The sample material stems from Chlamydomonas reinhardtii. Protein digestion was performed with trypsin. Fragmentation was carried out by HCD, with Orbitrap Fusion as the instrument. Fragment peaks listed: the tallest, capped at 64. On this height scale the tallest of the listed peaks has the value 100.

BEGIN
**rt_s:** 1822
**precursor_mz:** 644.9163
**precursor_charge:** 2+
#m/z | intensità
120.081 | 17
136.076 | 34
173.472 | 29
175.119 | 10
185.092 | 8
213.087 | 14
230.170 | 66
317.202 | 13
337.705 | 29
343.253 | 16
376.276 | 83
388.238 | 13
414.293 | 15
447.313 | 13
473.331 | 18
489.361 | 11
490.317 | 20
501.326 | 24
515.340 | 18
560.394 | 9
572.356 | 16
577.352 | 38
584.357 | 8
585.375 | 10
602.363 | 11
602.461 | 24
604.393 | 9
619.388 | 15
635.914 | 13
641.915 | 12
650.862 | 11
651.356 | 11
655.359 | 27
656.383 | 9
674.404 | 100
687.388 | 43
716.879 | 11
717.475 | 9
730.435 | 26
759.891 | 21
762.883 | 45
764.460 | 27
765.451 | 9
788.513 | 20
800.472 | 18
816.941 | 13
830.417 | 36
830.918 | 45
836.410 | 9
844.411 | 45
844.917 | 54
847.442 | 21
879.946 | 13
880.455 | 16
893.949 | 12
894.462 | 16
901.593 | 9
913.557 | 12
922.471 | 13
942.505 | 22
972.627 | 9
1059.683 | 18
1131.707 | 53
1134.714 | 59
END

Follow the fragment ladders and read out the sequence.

A precursor at m/z 644.9163 with charge 2+ means a neutral mass of 1287.818 Da.

The y series goes from the C-terminus, and its starting value is water plus a proton (19.018):
y1 376.276: +357.258 = K(+229.16)
y2 489.361: +113.085 = L/I
y4 717.475: +228.114 = a gap that fits D + L/I, or E + V (order open)
y5 788.513: +71.038 = A
y6 901.593: +113.080 = L/I
y7 972.627: +71.034 = A
Delta (MH+ - last y): 316.20 = S with the terminal +229.16

From a start of one proton (1.007), the b ions read from the N-terminal end:
b1 317.202: +316.195 = S with the terminal +229.16
b2 388.238: +71.036 = A
b3 501.326: +113.088 = L/I
b4 572.356: +71.030 = A
b5 687.388: +115.032 = D
b6 800.472: +113.084 = L/I
b7 913.557: +113.085 = L/I
Going from the last b ion to the whole peptide (MH+ minus water): 357.26 = K(+229.16)

For the matched peptide, (tmt)-SALADLLK(tmt), the calculated mass is 1287.817 Da. The mass differences alone cannot distinguish L from I.

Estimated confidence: 0.99
Annotated peaks:
m/z 230.170: intact tag
m/z 317.202: b1
m/z 376.276: y1
m/z 388.238: b2
m/z 473.331: a3
m/z 489.361: y2
m/z 501.326: b3
m/z 572.356: b4
m/z 635.914: precursor-H2O²⁺
m/z 687.388: b5
m/z 717.475: y4
m/z 788.513: y5
m/z 800.472: b6
m/z 901.593: y6
m/z 913.557: b7
m/z 972.627: y7